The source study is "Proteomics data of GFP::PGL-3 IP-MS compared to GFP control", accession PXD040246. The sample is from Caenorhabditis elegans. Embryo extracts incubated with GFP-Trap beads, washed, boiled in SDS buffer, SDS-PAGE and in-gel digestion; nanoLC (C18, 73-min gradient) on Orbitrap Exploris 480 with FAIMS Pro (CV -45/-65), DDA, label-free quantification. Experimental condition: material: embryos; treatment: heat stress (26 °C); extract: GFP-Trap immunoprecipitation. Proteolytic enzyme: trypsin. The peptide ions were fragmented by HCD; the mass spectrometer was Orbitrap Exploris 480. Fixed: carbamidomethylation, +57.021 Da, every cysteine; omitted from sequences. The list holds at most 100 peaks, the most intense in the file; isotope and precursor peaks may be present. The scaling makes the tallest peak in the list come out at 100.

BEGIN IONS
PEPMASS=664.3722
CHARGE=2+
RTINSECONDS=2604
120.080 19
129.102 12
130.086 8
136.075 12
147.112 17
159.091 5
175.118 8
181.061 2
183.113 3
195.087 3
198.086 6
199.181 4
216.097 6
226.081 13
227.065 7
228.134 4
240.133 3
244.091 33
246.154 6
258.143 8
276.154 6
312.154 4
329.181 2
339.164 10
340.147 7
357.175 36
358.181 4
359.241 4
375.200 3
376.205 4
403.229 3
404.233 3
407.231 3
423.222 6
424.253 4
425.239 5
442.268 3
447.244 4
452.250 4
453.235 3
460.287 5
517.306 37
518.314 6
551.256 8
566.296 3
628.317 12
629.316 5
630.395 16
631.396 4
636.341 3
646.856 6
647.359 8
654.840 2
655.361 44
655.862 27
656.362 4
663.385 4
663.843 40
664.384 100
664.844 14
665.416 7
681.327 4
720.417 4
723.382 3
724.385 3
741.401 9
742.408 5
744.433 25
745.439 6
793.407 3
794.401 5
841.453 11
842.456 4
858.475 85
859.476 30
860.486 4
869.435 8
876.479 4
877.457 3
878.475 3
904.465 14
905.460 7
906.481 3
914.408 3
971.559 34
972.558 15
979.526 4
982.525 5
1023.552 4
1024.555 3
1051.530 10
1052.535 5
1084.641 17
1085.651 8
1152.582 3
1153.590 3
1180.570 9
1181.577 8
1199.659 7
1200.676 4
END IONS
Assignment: QDLINNLGTIAR
Probability correct: 99%
Other candidates: -
Mods: none
Formula: C56H98N18O19
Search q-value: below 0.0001
Protein: Endoplasmin homolog (enpl-1, Q22235)
Protein positions: 145-156
Measured neutral mass: 1326.730 Da
Order not shown by the fragments: none
Fragment matches:
175.118,y1
246.154,y2
359.241,y3
460.287,y4
517.306,y5
630.395,y6
744.433,y7
858.475,y8
971.559,y9
1084.641,y10
1199.659,y11
244.091,b2
357.175,b3
841.453,y8-NH3
226.081,b2-H2O
227.065,b2-NH3
339.164,b3-H2O
340.147,b3-NH3
452.250,b4-H2O
453.235,b4-NH3
566.296,b5-H2O
794.401,b7-NH3
216.097,a2
329.181,a3
655.361,p-H2O++
228.134,internal IN
358.181,b3 isotope
518.314,y5 isotope
631.396,y6 isotope
655.862,p-H2O++ isotope
656.362,p-H2O++ 2nd isotope
745.439,y7 isotope
842.456,y8-NH3 isotope
859.476,y8 isotope
860.486,y8 2nd isotope
972.558,y9 isotope
1085.651,y10 isotope